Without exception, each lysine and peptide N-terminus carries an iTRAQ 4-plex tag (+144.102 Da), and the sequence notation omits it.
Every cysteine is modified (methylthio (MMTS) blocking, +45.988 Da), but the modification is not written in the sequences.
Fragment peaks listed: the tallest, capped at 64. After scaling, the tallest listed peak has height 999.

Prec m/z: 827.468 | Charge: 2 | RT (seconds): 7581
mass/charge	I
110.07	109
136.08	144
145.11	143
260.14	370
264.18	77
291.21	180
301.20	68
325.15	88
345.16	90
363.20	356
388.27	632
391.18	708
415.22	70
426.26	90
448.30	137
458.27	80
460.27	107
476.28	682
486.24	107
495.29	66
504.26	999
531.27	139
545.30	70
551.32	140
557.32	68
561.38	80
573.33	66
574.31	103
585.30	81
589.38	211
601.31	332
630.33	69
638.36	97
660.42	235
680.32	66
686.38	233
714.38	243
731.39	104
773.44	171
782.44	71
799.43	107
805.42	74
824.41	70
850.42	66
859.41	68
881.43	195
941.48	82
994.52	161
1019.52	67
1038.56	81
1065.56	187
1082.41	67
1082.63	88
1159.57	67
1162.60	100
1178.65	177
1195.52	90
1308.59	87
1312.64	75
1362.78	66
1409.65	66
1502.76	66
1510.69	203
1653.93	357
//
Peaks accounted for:
  291.21 y1 +K
  388.27 y2 +P
  551.32 y3 +Y
  638.36 y4 +S
  824.41 y6 +DA
  881.43 y7 +G
  994.52 y8 +L
  1065.56 y9 +A
  1178.65 y10 +L
  1362.78 y12 +AI
  589.38 b4
  660.42 b5 +A
  264.18 a1
  448.30 a3
  561.38 a4
  1653.93 p
  136.08 imm Y
  145.11 tag ion
Leading candidate: FAILALGDASYPK, very high, 99%
Modifications: only the fixed ones | Monoisotopic mass: 1652.9381 Da | From protein: Sulfite reductase [NADPH] flavoprotein alpha-component (DN052_11835, A0A2W1K3P6) | Location: 142-154 | Residues the ladder does not order: A2-I3, D8-A9

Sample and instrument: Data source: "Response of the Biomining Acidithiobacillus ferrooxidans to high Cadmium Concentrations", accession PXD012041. Origin (species): Acidithiobacillus ferrooxidans ATCC 53993. The sample: strain: ATCC 53993; material: cells; itraq mix: control (114), adapted to 100 mM CdSO4 (115), 60 min shock in 75 mM CdSO4 (116). Protease for the digest: trypsin. Instrument | TripleTOF 5600.